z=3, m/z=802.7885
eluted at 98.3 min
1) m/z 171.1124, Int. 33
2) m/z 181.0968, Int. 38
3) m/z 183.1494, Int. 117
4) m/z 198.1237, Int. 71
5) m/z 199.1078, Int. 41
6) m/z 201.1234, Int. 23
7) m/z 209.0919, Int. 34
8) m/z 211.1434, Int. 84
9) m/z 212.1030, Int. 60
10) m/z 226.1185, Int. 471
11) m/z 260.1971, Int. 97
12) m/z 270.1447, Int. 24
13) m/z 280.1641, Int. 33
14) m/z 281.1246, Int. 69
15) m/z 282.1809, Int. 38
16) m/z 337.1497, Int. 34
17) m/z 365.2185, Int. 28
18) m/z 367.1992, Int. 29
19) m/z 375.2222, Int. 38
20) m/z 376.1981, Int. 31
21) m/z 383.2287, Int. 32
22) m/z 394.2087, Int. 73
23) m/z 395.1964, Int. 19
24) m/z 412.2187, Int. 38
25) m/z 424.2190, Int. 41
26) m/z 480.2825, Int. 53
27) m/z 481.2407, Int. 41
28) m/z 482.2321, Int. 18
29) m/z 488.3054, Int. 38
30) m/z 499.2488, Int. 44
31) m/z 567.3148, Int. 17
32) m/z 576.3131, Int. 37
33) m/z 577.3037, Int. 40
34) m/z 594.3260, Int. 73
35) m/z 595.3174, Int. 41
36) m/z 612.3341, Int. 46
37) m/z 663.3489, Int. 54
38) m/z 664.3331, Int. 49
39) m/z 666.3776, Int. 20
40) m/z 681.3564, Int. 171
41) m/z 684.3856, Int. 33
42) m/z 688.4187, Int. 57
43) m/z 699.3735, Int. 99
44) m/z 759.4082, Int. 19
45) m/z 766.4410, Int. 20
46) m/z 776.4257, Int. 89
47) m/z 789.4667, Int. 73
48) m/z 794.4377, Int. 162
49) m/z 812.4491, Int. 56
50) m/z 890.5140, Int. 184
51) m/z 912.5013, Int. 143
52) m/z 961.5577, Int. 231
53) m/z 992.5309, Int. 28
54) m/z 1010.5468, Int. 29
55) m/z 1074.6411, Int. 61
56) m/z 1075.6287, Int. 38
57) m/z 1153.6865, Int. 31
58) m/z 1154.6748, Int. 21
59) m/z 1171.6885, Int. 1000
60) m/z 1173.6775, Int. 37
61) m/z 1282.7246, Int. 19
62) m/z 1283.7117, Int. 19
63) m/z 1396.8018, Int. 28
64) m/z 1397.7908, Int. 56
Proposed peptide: NPSLSLSLPTPQPLATTSILDIK
Confidence: very strong, 99%
Lower-ranked matches: nothing close
Elemental formula: C108H184N26O35
Monoisotopic mass: 2405.3417 Da
Precursor error: +0.8 ppm
Bond coverage: 16 of 22
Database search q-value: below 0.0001
Protein match: Ubiquitin-like domain-containing protein (SMACR_02336, A0A8S8ZYD1)
Protein positions: 96-118
Protein's organism: Sordaria macrospora
Fragment matches: 260.1971 [y2], 375.2222 [y3], 488.3054 [y4], 688.4187 [y6], 789.4667 [y7], 890.5140 [y8], 961.5577 [y9], 1074.6411 [y10], 1171.6885 [y11], 1396.8018 [y13], 212.1030 [b2], 412.2187 [b4], 499.2488 [b5], 612.3341 [b6], 699.3735 [b7], 812.4491 [b8], 1010.5468 [b10], 1153.6865 [y11-H2O], 1154.6748 [y11-NH3], 1282.7246 [y12-NH3], 281.1246 [b3-H2O], 394.2087 [b4-H2O], 395.1964 [b4-NH3], 481.2407 [b5-H2O], 594.3260 [b6-H2O], 681.3564 [b7-H2O], 794.4377 [b8-H2O], 992.5309 [b10-H2O], 171.1124 [PT-CO internal], 181.0968 [PT-H2O internal], 183.1494 [LP-CO internal], 198.1237 [PQ-CO internal], 199.1078 [PT internal], 201.1234 [SL internal], 211.1434 [LP internal], 226.1185 [PQ internal], 282.1809 [PLA internal], 383.2287 [PLAT internal], 424.2190 [PTPQ internal]

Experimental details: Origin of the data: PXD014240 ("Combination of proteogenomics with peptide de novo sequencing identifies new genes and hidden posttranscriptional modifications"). Organism(s): Sordaria macrospora. Recorded for this sample: strain: R19027 (wild type); genotype: wild type; genome: PRJNA391581; material: mycelium; time: 7 days; medium: BMM liquid medium; method: trypsin digestion, pH 8. Digestion was done with trypsin.